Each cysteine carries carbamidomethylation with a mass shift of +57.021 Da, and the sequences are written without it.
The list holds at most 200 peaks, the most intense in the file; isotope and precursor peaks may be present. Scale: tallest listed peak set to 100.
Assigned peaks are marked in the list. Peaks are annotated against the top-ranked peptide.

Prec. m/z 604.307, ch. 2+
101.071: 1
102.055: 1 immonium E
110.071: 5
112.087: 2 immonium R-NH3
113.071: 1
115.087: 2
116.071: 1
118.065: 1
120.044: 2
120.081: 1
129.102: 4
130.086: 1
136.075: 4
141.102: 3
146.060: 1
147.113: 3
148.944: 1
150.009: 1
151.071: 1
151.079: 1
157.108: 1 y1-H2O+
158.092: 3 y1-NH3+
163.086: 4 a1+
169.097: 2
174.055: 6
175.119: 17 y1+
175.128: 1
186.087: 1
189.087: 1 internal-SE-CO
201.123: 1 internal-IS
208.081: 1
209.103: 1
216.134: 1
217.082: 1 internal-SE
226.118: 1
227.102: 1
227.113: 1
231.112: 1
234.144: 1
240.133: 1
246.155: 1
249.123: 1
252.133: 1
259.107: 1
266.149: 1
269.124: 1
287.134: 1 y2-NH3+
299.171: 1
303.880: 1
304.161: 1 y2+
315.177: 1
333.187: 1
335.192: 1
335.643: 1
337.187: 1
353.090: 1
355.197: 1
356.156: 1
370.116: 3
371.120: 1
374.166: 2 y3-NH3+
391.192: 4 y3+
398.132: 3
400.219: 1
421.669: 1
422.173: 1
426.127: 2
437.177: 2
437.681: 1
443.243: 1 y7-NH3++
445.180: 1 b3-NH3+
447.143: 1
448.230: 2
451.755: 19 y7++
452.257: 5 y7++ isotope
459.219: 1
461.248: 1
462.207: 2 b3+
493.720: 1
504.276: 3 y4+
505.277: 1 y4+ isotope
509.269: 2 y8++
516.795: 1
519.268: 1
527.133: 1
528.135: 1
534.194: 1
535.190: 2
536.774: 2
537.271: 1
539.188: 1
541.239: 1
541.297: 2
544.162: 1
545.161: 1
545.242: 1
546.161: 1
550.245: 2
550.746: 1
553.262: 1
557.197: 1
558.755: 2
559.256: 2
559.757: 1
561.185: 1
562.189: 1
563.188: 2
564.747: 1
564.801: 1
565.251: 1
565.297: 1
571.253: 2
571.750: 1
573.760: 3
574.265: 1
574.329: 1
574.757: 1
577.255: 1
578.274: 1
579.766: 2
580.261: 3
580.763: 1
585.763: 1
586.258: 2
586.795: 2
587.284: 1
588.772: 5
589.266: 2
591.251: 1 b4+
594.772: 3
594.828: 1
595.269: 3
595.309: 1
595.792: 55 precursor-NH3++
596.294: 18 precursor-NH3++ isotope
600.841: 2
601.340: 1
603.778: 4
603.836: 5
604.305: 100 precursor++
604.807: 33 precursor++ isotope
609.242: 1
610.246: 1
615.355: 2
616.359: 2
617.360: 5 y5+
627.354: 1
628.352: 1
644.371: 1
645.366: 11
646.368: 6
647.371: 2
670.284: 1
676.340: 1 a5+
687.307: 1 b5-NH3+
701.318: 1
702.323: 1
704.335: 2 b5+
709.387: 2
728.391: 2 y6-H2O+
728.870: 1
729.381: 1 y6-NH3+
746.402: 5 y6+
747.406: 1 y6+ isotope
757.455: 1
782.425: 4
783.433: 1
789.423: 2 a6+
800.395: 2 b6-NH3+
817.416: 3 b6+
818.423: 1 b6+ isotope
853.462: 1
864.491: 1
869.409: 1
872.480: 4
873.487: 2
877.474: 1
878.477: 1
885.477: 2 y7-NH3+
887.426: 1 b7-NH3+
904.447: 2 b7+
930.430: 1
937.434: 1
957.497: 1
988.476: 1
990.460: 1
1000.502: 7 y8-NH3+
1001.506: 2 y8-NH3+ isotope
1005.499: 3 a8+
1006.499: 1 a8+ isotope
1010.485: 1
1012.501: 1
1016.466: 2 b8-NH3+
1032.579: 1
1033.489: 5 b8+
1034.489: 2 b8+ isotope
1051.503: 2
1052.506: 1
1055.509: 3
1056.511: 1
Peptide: W(+3.99)DRELISER
Certainty: 90%
Calculated mass: 1206.5993 Da
Explained intensity: 60%
Bond coverage: 8 of 8
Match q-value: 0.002
Protein's organism: Homo sapiens
Measured neutral mass: 1206.599 Da
Residues the ladder does not order: none

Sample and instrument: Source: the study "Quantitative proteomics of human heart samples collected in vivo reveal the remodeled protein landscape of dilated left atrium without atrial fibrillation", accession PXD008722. The biological source of the sample is Homo sapiens. Experimental condition: material: right atrium biopsy; clinical group: mitral valve regurgitation; fraction: 12. Proteins were subjected to digestion with trypsin. Mass spectrometer: Q Exactive. Fragmentation method: HCD.